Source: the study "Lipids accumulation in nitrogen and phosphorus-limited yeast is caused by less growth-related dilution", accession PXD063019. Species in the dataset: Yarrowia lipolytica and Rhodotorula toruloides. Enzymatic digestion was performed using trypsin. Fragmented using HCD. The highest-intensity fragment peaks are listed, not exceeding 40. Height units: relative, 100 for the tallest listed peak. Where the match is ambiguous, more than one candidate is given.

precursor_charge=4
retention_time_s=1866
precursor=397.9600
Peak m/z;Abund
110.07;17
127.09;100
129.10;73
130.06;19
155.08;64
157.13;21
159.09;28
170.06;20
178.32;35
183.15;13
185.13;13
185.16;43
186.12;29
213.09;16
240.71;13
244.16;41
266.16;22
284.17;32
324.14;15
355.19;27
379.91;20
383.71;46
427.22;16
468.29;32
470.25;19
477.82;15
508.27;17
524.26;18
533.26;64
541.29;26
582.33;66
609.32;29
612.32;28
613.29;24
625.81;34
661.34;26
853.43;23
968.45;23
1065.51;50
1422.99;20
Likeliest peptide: GPLAGKPDSGPAAWHK
Probability: 99%
Next best: none close
Monoisotopic mass: 1587.8158 Da | Error: -3.1 ppm | Backbone bonds with an ion: 12 of 15 | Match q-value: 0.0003 | Stretches of unproven order: G1-P2, G5-K6, H15-K16
Ion assignments:
- imm(H), 110.07
- a2, 127.09
- y1-18, 129.10
- b2, 155.08
- int(LA-28), 157.13
- imm(W), 159.09
- int(LA), 185.13
- int(GK), 186.12
- int(PD), 213.09
- y2-18, 266.16
- y2, 284.17
- int(WH), 324.14
- y6^2, 355.19
- y7^2, 383.71
- y8^2, 427.22
- y3, 470.25
- y4-17, 524.26
- y10^2, 533.26
- y4, 541.29
- y5, 612.32
- y12^2, 625.81
- y13^2, 661.34
- y8, 853.43
- y9, 968.45
- y10, 1065.51